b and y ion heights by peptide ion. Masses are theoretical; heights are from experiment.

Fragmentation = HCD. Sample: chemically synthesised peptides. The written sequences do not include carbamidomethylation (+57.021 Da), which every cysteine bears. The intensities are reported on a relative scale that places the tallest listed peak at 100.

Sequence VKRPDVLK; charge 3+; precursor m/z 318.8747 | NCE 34
<pre>
147.113 : 62 = y1
228.171 : 1 = b2
260.197 : 17 = y2
298.679 : 19 = b5^2
348.214 : 1 = b6^2
359.265 : 6 = y3
364.227 : 6 = y6^2
384.272 : 3 = b3
428.274 : 19 = y7^2
474.292 : 2 = y4
571.345 : 5 = y5
596.352 : 100 = b5
695.420 : 6 = b6
727.446 : 7 = y6
</pre>

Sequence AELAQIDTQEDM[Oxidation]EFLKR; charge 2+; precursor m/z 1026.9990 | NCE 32
<pre>
175.119 : 40 = y1
201.087 : 85 = b2
303.214 : 17 = y2
314.171 : 100 = b3
385.208 : 55 = b4
416.298 : 14 = y3
513.267 : 36 = b5
563.366 : 21 = y4
606.290 : 2 = y9^2
626.351 : 13 = b6
656.814 : 5 = y10^2
692.409 : 9 = y5
714.327 : 4 = y11^2
741.378 : 5 = b7
770.869 : 8 = y12^2
834.898 : 6 = y13^2
839.444 : 23 = y6
842.425 : 3 = b8
870.417 : 11 = y14^2
926.959 : 7 = y15^2
954.471 : 14 = y7
970.484 : 2 = b9
1083.514 : 20 = y8
1099.527 : 1 = b10
1211.573 : 13 = y9
1312.620 : 27 = y10
1427.647 : 60 = y11
1540.731 : 30 = y12
1668.790 : 8 = y13
1739.827 : 4 = y14
</pre>

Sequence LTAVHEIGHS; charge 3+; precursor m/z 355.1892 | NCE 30
<pre>
106.050 : 5 = y1
215.139 : 8 = b2
243.109 : 21 = y2
300.130 : 21 = y3
340.162 : 100 = y6^2
389.696 : 26 = y7^2
413.214 : 25 = y4
425.214 : 16 = y8^2
475.738 : 20 = y9^2
542.257 : 25 = y5
651.346 : 2 = b6
679.316 : 32 = y6
778.384 : 7 = y7
</pre>